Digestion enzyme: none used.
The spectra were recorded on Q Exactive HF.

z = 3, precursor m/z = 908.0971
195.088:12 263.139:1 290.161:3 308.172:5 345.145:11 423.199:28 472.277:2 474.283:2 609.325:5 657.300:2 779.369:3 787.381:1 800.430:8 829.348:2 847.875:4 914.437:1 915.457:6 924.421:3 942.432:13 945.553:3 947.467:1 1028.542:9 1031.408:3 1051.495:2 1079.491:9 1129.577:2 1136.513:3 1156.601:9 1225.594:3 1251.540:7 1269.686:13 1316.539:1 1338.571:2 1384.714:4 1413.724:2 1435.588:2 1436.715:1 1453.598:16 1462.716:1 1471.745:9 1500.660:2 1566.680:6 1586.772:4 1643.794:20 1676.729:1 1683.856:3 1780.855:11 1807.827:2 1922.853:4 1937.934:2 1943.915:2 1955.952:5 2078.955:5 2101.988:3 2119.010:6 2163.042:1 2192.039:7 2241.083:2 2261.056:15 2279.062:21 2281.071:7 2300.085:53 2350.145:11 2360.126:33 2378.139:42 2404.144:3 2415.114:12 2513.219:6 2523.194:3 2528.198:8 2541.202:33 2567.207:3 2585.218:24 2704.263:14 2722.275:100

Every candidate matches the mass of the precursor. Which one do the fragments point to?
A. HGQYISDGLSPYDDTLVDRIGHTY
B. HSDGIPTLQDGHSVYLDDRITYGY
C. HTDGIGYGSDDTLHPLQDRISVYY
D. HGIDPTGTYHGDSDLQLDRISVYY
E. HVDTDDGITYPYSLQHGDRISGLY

Candidate D: HGIDPTGTYHGDSDLQLDRISVYY.

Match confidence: secure, 99%
Interpreted peaks: 345.145: y2 | 800.430: y6 | 915.457: y7 | 1028.542: y8 | 1156.601: y9 | 1269.686: y10 | 1384.714: y11 | 1471.745: y12 | 1586.772: y13 | 1643.794: y14 | 1780.855: y15 | 1943.915: y16 | 2101.988: y18 | 1051.495: y18++ | 2300.085: y20 | 2415.114: y21 | 2528.198: y22 | 2585.218: y23 | 195.088: b2 | 308.172: b3 | 423.199: b4 | 779.369: b8 | 942.432: b9 | 1079.491: b10 | 1136.513: b11 | 1251.540: b12 | 1338.571: b13 | 1453.598: b14 | 1566.680: b15 | 847.875: b16++ | 1807.827: b17 | 1922.853: b18 | 2078.955: b19 | 2192.039: b20 | 2279.062: b21 | 2378.139: b22 | 2541.202: b23 | 2567.207: y23-H2O | 290.161: b3-H2O | 924.421: b9-H2O | 1435.588: b14-H2O | 1676.729: b16-H2O | 2261.056: b21-H2O | 2360.126: b22-H2O | 2523.194: b23-H2O | 914.437: a9 | 2350.145: a22 | 2513.219: a23 | 2722.275: precursor | 263.139: VY internal | 657.300: PTGTYH internal